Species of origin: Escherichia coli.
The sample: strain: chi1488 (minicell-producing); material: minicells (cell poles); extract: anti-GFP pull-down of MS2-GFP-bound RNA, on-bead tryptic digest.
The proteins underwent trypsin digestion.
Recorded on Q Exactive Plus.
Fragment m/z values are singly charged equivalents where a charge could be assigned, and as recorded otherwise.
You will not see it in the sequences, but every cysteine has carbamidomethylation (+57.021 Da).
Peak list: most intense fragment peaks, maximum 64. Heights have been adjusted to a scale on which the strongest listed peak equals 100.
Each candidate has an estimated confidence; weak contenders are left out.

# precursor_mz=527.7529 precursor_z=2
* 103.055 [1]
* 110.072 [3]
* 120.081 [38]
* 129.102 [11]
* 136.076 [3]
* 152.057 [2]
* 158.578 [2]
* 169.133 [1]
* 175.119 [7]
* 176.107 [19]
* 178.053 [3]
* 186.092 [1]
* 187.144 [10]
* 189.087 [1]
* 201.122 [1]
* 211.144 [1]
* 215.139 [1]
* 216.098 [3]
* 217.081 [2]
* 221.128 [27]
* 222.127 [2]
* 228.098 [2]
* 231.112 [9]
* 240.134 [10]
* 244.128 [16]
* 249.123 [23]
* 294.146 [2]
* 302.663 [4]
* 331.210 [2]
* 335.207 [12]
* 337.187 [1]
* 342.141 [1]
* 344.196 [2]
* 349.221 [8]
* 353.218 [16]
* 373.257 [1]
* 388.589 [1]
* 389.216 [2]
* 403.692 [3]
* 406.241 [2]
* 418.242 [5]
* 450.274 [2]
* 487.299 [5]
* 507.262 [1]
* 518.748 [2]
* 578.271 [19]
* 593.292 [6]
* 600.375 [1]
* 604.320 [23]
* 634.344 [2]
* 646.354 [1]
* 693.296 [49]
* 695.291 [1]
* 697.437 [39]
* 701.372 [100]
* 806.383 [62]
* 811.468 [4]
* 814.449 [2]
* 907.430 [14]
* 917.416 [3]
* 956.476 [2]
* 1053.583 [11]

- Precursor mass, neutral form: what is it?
  In daltons, 1053.491, from (m/z − 1.00728) × 2.

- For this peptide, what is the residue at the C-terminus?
  That is arginine (R).

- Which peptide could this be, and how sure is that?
  FTIDCSGVR
Estimated probability: 0.99
Next best: none

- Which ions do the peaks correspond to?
  175.119 [y1]; 331.210 [y3]; 418.242 [y4]; 578.271 [y5]; 693.296 [y6]; 806.383 [y7]; 403.692 [y7 2+]; 907.430 [y8]; 249.123 [b2]; 231.112 [b2-H2O]; 344.196 [b3-H2O]; 221.128 [a2]; 518.748 [p-H2O 2+]; 187.144 [int TI-CO]; 215.139 [int TI]; 244.128 [int SGV]; 120.081 [imm F]

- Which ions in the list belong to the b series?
  b2.